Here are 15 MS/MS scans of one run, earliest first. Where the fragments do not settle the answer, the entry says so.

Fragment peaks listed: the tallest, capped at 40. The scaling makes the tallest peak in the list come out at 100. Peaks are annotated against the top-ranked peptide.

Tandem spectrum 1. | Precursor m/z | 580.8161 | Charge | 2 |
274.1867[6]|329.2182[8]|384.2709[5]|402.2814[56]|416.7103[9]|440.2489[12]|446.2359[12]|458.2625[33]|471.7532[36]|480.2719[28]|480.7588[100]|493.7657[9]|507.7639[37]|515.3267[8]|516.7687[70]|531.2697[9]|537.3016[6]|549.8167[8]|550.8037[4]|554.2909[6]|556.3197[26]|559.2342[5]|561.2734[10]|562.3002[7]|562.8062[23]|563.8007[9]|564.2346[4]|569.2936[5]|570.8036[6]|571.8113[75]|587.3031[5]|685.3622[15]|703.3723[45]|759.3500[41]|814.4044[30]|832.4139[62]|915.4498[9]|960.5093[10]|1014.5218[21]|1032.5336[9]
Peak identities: y3 = 402.2814 | y6 = 703.3723 | y7 = 832.4139 | y7++ = 416.7103 | y8 = 960.5093 | y8++ = 480.7588 | y9++ = 537.3016 | b3 = 329.2182 | b4 = 458.2625 | b5 = 587.3031 | b7 = 759.3500 | b8 = 915.4498 | b9 = 1014.5218 | b9++ = 507.7639 | y3-H2O = 384.2709 | y5-H2O = 556.3197 | y6-H2O = 685.3622 | y7-H2O = 814.4044 | y8-H2O++ = 471.7532 | b4-H2O = 440.2489 | b5-H2O = 569.2936 | precursor-H2O++ = 571.8113
Proposed peptide: SLKEEGDRVK
Chance of being right: 99%
Competing matches: nothing close
Chemical formula: C48H85N15O18; Cleavages seen: 8 of 9; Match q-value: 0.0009; Order not fixed by the main ion series: G6-D7

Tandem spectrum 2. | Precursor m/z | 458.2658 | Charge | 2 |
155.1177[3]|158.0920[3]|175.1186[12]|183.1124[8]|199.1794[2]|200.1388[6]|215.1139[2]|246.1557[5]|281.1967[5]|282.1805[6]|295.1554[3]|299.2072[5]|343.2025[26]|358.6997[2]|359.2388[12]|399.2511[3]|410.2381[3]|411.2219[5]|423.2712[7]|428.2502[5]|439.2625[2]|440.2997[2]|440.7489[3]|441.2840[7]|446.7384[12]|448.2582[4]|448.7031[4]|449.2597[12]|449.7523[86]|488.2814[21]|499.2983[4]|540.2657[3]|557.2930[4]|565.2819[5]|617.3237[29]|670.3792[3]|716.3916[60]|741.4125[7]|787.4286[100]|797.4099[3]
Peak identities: y1 = 175.1186 | y2 = 246.1557 | y3 = 359.2388 | y4 = 488.2814 | y5 = 617.3237 | y6 = 716.3916 | y6++ = 358.6997 | y7 = 787.4286 | b2 = 200.1388 | b3 = 299.2072 | b4 = 428.2502 | b5 = 557.2930 | b6 = 670.3792 | b7 = 741.4125 | y1-NH3 = 158.0920 | b2-NH3 = 183.1124 | b3-H2O = 281.1967 | b3-NH3 = 282.1805 | b4-H2O = 410.2381 | b4-NH3 = 411.2219 | b5-NH3 = 540.2657 | precursor-H2O++ = 449.2597 | precursor-NH3++ = 449.7523
Proposed peptide: KAVEEIAR
Chance of being right: 99%
Competing matches: nothing close
Chemical formula: C39H70N12O13; Cleavages seen: 7 of 7; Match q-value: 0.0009; Order not fixed by the main ion series: none

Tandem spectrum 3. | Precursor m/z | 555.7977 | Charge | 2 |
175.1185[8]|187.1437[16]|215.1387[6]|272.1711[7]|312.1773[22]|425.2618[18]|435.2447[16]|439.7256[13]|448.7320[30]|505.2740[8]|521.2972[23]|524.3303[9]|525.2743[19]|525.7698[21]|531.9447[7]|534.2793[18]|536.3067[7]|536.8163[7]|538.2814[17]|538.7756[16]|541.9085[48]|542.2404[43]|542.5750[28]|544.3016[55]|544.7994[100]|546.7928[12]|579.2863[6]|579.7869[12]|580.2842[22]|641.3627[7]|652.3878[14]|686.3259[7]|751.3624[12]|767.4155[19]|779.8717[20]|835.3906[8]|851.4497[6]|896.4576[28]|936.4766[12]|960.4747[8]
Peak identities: y1 = 175.1185 | y2 = 312.1773 | y3 = 425.2618 | y4 = 524.3303 | y5 = 652.3878 | y6 = 767.4155 | y7 = 896.4576 | y7++ = 448.7320 | y8++ = 505.2740 | b2 = 215.1387 | b8 = 936.4766 | y7-H2O++ = 439.7256 | a2 = 187.1437 | precursor-H2O++ = 546.7928
Proposed peptide: TLEDQVLHR
Chance of being right: 99%
Competing matches: nothing close
Chemical formula: C47H79N15O16; Cleavages seen: 8 of 8; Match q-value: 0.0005; Order not fixed by the main ion series: none

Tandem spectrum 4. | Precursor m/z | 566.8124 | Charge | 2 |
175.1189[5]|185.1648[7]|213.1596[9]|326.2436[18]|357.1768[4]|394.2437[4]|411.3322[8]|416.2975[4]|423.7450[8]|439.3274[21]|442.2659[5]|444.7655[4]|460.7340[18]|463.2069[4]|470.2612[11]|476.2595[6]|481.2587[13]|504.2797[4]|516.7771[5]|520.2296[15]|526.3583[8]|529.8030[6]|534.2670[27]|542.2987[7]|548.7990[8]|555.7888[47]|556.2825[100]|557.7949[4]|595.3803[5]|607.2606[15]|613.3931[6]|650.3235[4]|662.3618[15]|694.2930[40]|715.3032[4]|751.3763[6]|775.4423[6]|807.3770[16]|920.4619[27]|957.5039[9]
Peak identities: y1 = 175.1189 | y4 = 463.2069 | y5 = 520.2296 | y6 = 607.2606 | y7 = 694.2930 | y8 = 807.3770 | y9 = 920.4619 | y9++ = 460.7340 | b2 = 213.1596 | b3 = 326.2436 | b4 = 439.3274 | b5 = 526.3583 | b6 = 613.3931 | b6-H2O = 595.3803 | a2 = 185.1648 | a4 = 411.3322
Proposed peptide: IVLISSGCQGR
Chance of being right: 99%
Competing matches: nothing close
Chemical formula: C47H85N15O15S; Cleavages seen: 7 of 10; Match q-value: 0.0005; Order not fixed by the main ion series: I1-V2, C8-G10

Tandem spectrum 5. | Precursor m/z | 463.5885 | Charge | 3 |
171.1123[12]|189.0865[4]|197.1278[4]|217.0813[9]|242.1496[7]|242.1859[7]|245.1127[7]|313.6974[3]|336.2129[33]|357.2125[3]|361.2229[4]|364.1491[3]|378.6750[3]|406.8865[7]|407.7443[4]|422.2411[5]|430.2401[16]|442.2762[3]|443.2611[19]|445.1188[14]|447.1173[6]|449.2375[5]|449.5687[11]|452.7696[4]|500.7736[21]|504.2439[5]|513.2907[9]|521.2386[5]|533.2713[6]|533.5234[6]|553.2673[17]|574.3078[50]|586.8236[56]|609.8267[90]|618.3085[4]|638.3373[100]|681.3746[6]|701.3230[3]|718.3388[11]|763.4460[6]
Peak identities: y4 = 430.2401 | y6++ = 336.2129 | y8++ = 443.2611 | y9++ = 500.7736 | y10++ = 574.3078 | y11++ = 609.8267 | y11+++ = 406.8865 | y12++ = 638.3373 | b2 = 171.1123 | b3 = 242.1496 | b5 = 504.2439 | b7 = 718.3388 | int. LK = 242.1859 | int. DLK = 357.2125
Proposed peptide: LGAFDVDLKPGTR
Chance of being right: 99%
Competing matches: nothing close
Chemical formula: C62H101N17O19; Cleavages seen: 7 of 12; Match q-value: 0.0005; Order not fixed by the main ion series: V6-D7, L8-K9, P10-R13

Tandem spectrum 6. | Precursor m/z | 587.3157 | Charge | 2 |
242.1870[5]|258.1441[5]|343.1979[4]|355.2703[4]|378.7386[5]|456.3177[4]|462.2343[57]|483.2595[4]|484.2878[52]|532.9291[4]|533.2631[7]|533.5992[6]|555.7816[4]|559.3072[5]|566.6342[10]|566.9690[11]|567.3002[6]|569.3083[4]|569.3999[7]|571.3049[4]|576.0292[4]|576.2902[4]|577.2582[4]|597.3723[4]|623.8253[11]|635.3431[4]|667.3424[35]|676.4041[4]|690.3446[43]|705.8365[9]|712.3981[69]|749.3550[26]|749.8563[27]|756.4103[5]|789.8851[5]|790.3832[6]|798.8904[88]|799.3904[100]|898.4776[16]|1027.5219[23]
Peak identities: y3 = 462.2343 | y4 = 577.2582 | y5 = 690.3446 | b4 = 484.2878 | b5 = 597.3723 | b6 = 712.3981 | b7 = 898.4776 | b8 = 1027.5219 | y2-H2O = 258.1441
Proposed peptide: RLVDIDWEK
Chance of being right: 99%
Competing matches: nothing close
Chemical formula: C53H84N14O16; Cleavages seen: 5 of 8; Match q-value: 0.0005; Order not fixed by the main ion series: R1-D4

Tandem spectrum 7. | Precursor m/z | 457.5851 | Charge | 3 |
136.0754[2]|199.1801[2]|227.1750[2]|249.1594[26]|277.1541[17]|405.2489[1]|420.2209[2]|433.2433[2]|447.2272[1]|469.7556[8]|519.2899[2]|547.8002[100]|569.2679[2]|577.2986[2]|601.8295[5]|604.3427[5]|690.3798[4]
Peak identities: y7++ = 420.2209 | y8++ = 469.7556 | y9++ = 519.2899 | y10++ = 547.8002 | y11++ = 604.3427 | b2 = 277.1541 | b4 = 433.2433 | a2 = 249.1594 | a4 = 405.2489 | int. LI-CO = 199.1801 | int. LI = 227.1750 | imm(Y) = 136.0754
Proposed peptide: YLGVVGEHDLIR
Chance of being right: 90%
Competing matches: nothing close
Chemical formula: C62H99N17O18; Cleavages seen: 5 of 11; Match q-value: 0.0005; Order not fixed by the main ion series: G6-R12

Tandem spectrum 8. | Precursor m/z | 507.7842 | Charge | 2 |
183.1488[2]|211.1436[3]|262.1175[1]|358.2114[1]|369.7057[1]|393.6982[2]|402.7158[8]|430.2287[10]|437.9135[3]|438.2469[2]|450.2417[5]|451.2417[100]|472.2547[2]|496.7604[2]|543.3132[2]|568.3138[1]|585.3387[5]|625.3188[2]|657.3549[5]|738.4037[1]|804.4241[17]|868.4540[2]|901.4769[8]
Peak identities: y4 = 430.2287 | y5 = 543.3132 | y6 = 657.3549 | y7 = 804.4241 | y7++ = 402.7158 | y8 = 901.4769 | y8++ = 451.2417 | b2 = 211.1436 | b3 = 358.2114 | b4 = 472.2547 | b5 = 585.3387 | b8 = 868.4540 | b5-NH3 = 568.3138 | a2 = 183.1488 | int. FN = 262.1175
Proposed peptide: IPFNIPGEK
Chance of being right: 99%
Competing matches: nothing close
Chemical formula: C48H75N11O13; Cleavages seen: 6 of 8; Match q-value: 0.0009; Order not fixed by the main ion series: P6-E8

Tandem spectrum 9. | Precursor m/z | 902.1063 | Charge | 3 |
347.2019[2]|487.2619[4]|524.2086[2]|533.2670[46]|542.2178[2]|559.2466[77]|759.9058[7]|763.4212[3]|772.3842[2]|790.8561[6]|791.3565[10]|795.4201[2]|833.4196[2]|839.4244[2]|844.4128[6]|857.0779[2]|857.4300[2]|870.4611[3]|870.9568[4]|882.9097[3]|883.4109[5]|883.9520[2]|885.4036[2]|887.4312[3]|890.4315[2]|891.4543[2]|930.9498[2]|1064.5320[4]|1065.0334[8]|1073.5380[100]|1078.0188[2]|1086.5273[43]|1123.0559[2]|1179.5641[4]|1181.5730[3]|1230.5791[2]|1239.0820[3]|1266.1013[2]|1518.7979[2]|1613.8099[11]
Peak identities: y3 = 347.2019 | y5 = 533.2670 | y8 = 844.4128 | y21++ = 1073.5380 | y23++ = 1181.5730 | y24++ = 1239.0820 | b5 = 559.2466 | b18++ = 930.9498 | b21++ = 1086.5273 | b23++ = 1179.5641 | y21-H2O++ = 1064.5320 | y21-NH3++ = 1065.0334 | y24-NH3++ = 1230.5791 | b5-NH3 = 542.2178 | b21-NH3++ = 1078.0188
Proposed peptide: ARDTDPVSSFGGVVAMNRPVDGETAR
Chance of being right: 60%
Competing matches: nothing close

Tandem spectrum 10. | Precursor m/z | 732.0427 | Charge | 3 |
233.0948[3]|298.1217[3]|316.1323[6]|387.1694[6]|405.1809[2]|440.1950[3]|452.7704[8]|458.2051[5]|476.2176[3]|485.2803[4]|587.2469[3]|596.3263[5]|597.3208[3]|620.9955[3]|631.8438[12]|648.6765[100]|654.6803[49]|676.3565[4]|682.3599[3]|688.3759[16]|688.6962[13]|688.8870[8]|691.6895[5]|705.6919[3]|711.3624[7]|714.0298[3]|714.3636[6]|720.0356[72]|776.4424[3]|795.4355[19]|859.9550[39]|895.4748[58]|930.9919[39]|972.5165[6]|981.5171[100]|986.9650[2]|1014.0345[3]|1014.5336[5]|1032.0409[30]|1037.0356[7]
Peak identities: y4 = 485.2803 | y6 = 776.4424 | y7++ = 452.7704 | y10++ = 596.3263 | y11++ = 631.8438 | y14++ = 795.4355 | y15++ = 859.9550 | y16++ = 895.4748 | y17++ = 930.9919 | y17+++ = 620.9955 | y18++ = 981.5171 | y18+++ = 654.6803 | y19++ = 1032.0409 | b2 = 233.0948 | b4 = 405.1809 | b5 = 476.2176 | y18-H2O++ = 972.5165 | b3-H2O = 316.1323 | b4-H2O = 387.1694 | b5-H2O = 458.2051 | b6-H2O = 587.2469
Proposed peptide: MTTAAEDVLATADKYKVNPR
Chance of being right: 99%
Competing matches: nothing close
Chemical formula: C94H156N26O32S; Cleavages seen: 11 of 19; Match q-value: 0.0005; Order not fixed by the main ion series: D7-L9, T11-D13, Y15-K16, V17-R20

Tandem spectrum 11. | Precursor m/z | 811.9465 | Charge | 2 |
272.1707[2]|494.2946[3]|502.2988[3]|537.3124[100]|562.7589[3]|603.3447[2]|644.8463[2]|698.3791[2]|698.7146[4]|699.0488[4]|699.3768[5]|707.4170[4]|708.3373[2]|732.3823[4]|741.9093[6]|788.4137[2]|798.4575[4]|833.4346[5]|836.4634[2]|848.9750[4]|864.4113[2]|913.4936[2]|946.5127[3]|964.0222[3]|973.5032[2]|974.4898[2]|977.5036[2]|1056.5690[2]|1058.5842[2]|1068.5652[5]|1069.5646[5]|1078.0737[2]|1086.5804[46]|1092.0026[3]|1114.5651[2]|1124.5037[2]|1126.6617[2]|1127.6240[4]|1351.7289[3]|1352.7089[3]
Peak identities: y2 = 272.1707 | y5 = 537.3124 | y7 = 707.4170 | y8 = 836.4634 | b9 = 973.5032 | b10 = 1086.5804 | b13 = 1351.7289 | b10-H2O = 1068.5652 | b10-NH3 = 1069.5646 | a10 = 1058.5842
Proposed peptide: LLGQFDLEGIPPAPR
Chance of being right: 90%
Competing matches: nothing close
Chemical formula: C75H119N19O21; Cleavages seen: 5 of 14; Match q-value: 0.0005; Order not fixed by the main ion series: L1-L7, P11-A13, P14-R15

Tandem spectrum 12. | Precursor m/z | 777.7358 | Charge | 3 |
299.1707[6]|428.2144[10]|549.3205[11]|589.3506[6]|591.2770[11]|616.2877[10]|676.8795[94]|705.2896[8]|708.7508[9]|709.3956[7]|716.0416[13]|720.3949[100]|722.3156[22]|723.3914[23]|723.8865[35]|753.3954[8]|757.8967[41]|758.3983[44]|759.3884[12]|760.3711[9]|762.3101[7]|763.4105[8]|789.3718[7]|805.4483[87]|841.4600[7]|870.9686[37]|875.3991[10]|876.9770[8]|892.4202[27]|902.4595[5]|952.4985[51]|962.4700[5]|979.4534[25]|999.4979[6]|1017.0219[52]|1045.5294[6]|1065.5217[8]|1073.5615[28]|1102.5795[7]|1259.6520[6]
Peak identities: y9++ = 549.3205 | y12++ = 676.8795 | y13++ = 720.3949 | y15++ = 805.4483 | y16++ = 870.9686 | y17++ = 952.4985 | y18++ = 1017.0219 | y19++ = 1073.5615 | y19+++ = 716.0416 | b3 = 299.1707 | b4 = 428.2144 | b5 = 591.2770 | b6 = 722.3156 | b8 = 892.4202 | b9 = 979.4534 | b6-NH3 = 705.2896 | b7-NH3 = 762.3101 | b8-NH3 = 875.3991
Proposed peptide: NALEYMGISPGTPLENLKIDR
Chance of being right: 90%
Competing matches: nothing close
Chemical formula: C102H167N27O33S; Cleavages seen: 8 of 20; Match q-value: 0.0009; Order not fixed by the main ion series: N1-A2, G7-I8, P10-T12, P13-R21

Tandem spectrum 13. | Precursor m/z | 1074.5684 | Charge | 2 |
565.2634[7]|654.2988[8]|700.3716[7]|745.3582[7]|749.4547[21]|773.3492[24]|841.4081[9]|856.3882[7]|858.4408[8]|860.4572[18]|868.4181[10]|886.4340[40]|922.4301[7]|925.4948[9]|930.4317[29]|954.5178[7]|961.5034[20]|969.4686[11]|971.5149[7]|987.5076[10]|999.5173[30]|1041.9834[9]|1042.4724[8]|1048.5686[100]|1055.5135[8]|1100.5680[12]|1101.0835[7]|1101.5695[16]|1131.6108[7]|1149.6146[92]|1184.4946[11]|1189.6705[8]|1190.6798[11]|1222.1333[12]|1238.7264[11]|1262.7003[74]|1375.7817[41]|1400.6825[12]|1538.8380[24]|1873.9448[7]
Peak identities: y6 = 749.4547 | y9 = 1048.5686 | y10 = 1149.6146 | y11 = 1262.7003 | y12 = 1375.7817 | y13 = 1538.8380 | b6 = 773.3492 | b7 = 886.4340 | b8 = 999.5173 | b9 = 1100.5680 | y10-H2O = 1131.6108 | b7-H2O = 868.4181 | a6 = 745.3582 | a7 = 858.4408 | b9 iso1 = 1101.5695
Proposed peptide: LGEFYYIITPSDVFLDKK
Chance of being right: 90%
Competing matches: nothing close
Chemical formula: C104H154N20O29; Cleavages seen: 6 of 17; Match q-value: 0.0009; Order not fixed by the main ion series: L1-Y5, P10-D12, V13-K18

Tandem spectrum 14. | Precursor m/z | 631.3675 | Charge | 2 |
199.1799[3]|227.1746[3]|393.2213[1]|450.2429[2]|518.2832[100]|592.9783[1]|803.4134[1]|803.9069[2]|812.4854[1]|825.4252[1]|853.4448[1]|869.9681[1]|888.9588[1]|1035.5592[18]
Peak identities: y3 = 393.2213 | y4 = 450.2429 | y7 = 825.4252 | y9 = 1035.5592 | y9++ = 518.2832 | b2 = 227.1746 | b7 = 812.4854 | a2 = 199.1799
Proposed peptide: LIPIDFIGFAR
Chance of being right: 90%
Competing matches: nothing close
Chemical formula: C62H96N14O14; Cleavages seen: 4 of 10; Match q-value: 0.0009; Order not fixed by the main ion series: P3-I4, D5-I7, F9-R11

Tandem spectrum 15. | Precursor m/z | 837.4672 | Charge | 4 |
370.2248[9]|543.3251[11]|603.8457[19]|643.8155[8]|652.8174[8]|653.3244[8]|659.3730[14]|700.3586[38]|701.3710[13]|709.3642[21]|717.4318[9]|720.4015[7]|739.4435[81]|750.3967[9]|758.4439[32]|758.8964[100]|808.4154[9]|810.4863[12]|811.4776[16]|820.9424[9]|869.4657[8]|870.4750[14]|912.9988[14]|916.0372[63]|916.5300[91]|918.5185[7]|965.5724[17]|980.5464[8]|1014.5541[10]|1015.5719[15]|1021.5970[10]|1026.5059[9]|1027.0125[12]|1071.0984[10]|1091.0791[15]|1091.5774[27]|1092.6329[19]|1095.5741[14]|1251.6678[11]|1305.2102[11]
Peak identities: y5 = 543.3251 | y7 = 739.4435 | y7++ = 370.2248 | y8 = 810.4863 | y12++ = 603.8457 | y18++ = 916.0372 | y19++ = 965.5724 | b12++ = 652.8174 | b13++ = 709.3642 | b14++ = 758.8964 | b19++ = 1014.5541 | b20++ = 1071.0984 | b12-H2O++ = 643.8155 | b13-H2O++ = 700.3586 | b14-NH3++ = 750.3967 | b12++ iso1 = 653.3244
Proposed peptide: ALADEFEKEGITIVPSTLLLPDLAAPVGPLTR
Chance of being right: 90%
Competing matches: nothing close
Chemical formula: C153H252N36O47; Cleavages seen: 8 of 31; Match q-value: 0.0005; Order not fixed by the main ion series: A1-T12, P15-L19, P21-A24, P26-V27, G28-R32

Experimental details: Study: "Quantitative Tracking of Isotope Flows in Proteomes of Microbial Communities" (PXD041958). Proteins were digested with trypsin. Mass spectrometer: LTQ Orbitrap Velos. Fragmentation method: CID.